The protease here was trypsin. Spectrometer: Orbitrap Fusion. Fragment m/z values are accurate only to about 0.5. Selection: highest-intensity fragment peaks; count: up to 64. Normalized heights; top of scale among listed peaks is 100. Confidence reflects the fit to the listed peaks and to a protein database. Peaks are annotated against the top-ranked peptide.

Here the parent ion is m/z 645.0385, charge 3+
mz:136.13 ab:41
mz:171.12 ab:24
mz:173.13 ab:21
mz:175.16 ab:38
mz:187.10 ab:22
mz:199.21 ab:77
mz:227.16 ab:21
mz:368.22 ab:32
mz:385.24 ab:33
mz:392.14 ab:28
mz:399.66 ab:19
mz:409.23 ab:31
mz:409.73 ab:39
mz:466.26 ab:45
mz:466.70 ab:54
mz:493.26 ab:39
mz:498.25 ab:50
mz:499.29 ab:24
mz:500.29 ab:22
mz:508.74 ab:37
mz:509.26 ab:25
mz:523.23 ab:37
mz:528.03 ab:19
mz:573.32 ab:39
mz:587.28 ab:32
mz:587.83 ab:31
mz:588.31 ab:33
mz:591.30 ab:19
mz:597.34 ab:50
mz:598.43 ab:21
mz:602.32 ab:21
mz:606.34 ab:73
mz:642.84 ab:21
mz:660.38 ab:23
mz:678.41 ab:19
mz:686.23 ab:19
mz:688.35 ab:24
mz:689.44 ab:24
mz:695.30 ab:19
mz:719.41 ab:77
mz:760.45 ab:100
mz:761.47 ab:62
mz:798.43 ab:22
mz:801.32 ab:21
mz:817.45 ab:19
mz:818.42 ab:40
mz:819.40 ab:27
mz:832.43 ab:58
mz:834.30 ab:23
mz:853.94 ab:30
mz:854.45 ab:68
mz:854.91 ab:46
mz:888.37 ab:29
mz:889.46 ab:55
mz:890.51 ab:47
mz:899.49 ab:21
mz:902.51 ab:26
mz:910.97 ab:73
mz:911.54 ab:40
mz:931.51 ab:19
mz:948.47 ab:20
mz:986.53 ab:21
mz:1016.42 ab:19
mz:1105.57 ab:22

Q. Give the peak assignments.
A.
mz,ion
175.16,y1
385.24,y3
498.25,y4
597.34,y5
760.45,y6
889.46,y7
818.42,y13(2+)
854.45,y14(2+)
910.97,y15(2+)
227.16,b2
688.35,b6
817.45,b7
409.73,b7(2+)
931.51,b8
466.70,b8(2+)
523.23,b9(2+)
392.14,b10(3+)
199.21,a2
587.28,b10(2+) or b15(3+)
136.13,Imm-Y
598.43,y5 13C
761.47,y6 13C

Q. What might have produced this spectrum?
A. IIARPHENLEYVLPIR (prob. 99%)

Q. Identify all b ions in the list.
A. b2, b6, b7, b8, b9 and b10.

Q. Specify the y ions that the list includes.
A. y1, y3, y4, y5, y6, y7, y13, y14 and y15.